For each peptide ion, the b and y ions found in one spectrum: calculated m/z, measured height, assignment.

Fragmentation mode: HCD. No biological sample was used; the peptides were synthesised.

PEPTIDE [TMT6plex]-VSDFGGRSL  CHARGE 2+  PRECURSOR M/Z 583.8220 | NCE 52
[
132.102; 22.00 y1,
219.134; 22.00 y2,
329.239; 36.01 b1,
375.235; 3.00 y3,
376.190; 9.00 y7++,
416.271; 16.00 b2,
432.257; 2.00 y4,
489.278; 5.00 y5,
531.298; 100.00 b3,
636.346; 20.00 y6,
678.366; 6.00 b4,
735.387; 7.00 b5,
751.373; 1.00 y7,
792.409; 4.00 b6,
838.405; 2.00 y8
]

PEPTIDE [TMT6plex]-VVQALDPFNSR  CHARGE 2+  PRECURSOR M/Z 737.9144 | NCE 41
[
175.119; 10.00 y1,
262.151; 4.00 y2,
329.239; 30.00 b1,
376.194; 3.00 y3,
428.307; 15.00 b2,
523.262; 1.00 y4,
556.366; 18.01 b3,
620.315; 100.00 y5,
627.403; 14.00 b4,
740.487; 4.00 b5,
855.514; 18.01 b6,
919.463; 1.00 y8,
1146.590; 2.00 y10
]

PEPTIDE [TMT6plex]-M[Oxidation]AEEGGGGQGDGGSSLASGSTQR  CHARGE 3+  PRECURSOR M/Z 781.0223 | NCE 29
[
175.119; 11.00 y1,
377.206; 7.00 b1,
448.243; 7.00 b2,
491.257; 8.00 y4,
548.279; 28.00 y5,
577.285; 12.00 b3,
635.311; 60.99 y6,
706.348; 100.00 y7,
763.349; 18.01 b5,
819.432; 26.00 y8,
820.371; 27.00 b6,
877.392; 20.00 b7,
906.464; 35.01 y9,
934.414; 18.99 b8,
993.496; 21.00 y10,
1050.517; 13.00 y11,
1062.472; 29.00 b9,
1107.539; 22.00 y12,
1222.566; 11.00 y13,
1234.521; 8.00 b11,
1279.587; 27.00 y14
]

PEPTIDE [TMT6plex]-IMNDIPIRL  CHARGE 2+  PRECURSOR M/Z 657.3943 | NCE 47
[
132.102; 1.00 y1,
288.203; 16.00 y2,
306.216; 1.00 y5++,
343.254; 52.98 b1,
401.287; 2.00 y3,
474.295; 21.00 b2,
498.340; 87.99 y4,
588.338; 16.00 b3,
611.424; 37.01 y5,
703.365; 100.00 b4,
726.451; 1.00 y6,
816.449; 9.00 b5,
840.494; 1.00 y7,
971.534; 4.00 y8
]

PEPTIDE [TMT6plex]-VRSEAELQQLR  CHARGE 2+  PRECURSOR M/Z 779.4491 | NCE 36
[
175.119; 100.00 y1,
288.203; 12.00 y2,
329.239; 15.00 b1,
416.262; 5.00 y3,
451.251; 14.00 b6++,
485.340; 17.00 b2,
507.793; 10.00 b7++,
571.822; 38.99 b8++,
615.333; 6.00 y10++,
635.851; 66.99 b9++,
657.404; 41.99 y5,
692.393; 31.01 b10++,
701.414; 50.00 b4,
857.484; 37.99 y7,
901.494; 37.01 b6,
986.527; 15.00 y8,
1014.578; 23.00 b7,
1073.559; 40.99 y9,
1142.637; 27.00 b8,
1270.695; 20.00 b9,
1383.779; 39.99 b10
]

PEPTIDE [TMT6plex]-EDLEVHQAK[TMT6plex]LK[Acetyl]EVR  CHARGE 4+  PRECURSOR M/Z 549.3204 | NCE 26
[
175.119; 6.00 y1,
274.187; 39.99 y2,
403.230; 1.00 y3,
414.929; 2.00 y8+++,
460.616; 58.01 y9+++,
474.240; 23.00 b2,
476.750; 36.01 b6++,
493.638; 79.98 y10+++,
503.621; 9.00 b9+++,
522.342; 9.00 y6++,
536.653; 3.00 y11+++,
540.780; 31.01 b7++,
557.861; 64.99 y7++,
573.336; 3.00 y4,
574.347; 56.01 y12+++,
576.298; 7.00 b8++,
587.324; 11.00 b3,
598.017; 9.00 b11+++,
612.690; 1.00 y13+++,
621.890; 100.00 y8++,
641.031; 70.02 b12+++,
674.054; 9.00 b13+++,
686.420; 3.00 y5,
690.420; 35.01 y9++,
716.366; 54.00 b4,
739.954; 5.00 y10++,
815.435; 30.00 b5,
952.494; 1.00 b6
]

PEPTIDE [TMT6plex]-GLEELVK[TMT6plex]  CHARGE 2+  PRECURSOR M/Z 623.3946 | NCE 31
[
287.192; 26.00 b1,
376.276; 100.00 y1,
400.276; 39.99 b2,
475.344; 50.98 y2,
529.318; 64.01 b3,
588.428; 64.99 y3,
658.361; 73.00 b4,
717.471; 62.01 y4,
771.445; 64.01 b5,
846.513; 50.00 y5,
870.513; 79.00 b6,
959.597; 22.00 y6
]

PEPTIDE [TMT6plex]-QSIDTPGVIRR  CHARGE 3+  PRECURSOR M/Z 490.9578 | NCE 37
[
175.119; 34.01 y1,
349.227; 38.99 y6++,
358.229; 13.00 b1,
399.751; 47.00 y7++,
444.304; 4.00 y3,
445.261; 35.01 b2,
457.264; 3.00 y8++,
557.322; 7.00 y10++,
558.345; 14.00 b3,
600.394; 12.00 y5,
648.877; 6.00 b10++,
673.372; 100.00 b4,
697.447; 12.00 y6,
774.419; 15.00 b5,
798.494; 6.00 y7,
928.494; 4.00 b7
]

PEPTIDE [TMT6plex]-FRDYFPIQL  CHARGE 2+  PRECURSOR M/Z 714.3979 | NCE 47
[
132.102; 63.17 y1,
260.160; 21.06 y2,
377.239; 52.63 b1,
406.219; 84.25 b4++,
479.753; 68.44 b5++,
528.279; 100.00 b6++,
533.340; 42.13 b2,
584.821; 5.27 b7++,
648.367; 100.00 b3,
811.430; 63.17 b4,
958.498; 42.13 b5,
1055.551; 10.53 b6
]